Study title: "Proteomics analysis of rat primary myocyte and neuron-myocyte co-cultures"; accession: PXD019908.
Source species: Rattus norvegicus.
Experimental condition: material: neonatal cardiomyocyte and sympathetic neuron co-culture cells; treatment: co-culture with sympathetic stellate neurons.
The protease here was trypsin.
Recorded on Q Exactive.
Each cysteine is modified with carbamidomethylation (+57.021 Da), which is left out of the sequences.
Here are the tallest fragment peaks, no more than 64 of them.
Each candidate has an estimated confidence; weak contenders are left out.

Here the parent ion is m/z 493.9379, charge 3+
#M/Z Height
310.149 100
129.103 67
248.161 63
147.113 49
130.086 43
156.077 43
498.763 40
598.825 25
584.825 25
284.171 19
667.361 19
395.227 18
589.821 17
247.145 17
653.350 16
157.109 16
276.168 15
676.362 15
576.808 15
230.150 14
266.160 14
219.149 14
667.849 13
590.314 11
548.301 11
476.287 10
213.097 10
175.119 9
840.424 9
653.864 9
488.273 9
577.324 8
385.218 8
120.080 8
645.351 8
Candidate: RPTVRPSSDVTHK, 0.90
Mods: none
Matched intensity: 44%
Bonds covered: 4 of 12
Measured neutral mass: 1478.792 Da
Peaks accounted for:
129.10: y1-H2O
130.09: y1-NH3
147.11: y1
266.16: y2-H2O
284.17: y2
385.22: y3
488.27: precursor-NH3+++
498.76: b9++
548.30: b10++
589.82: b11-H2O++
590.31: b11-NH3++
598.83: b11++
653.35: y12-H2O++
667.36: b12++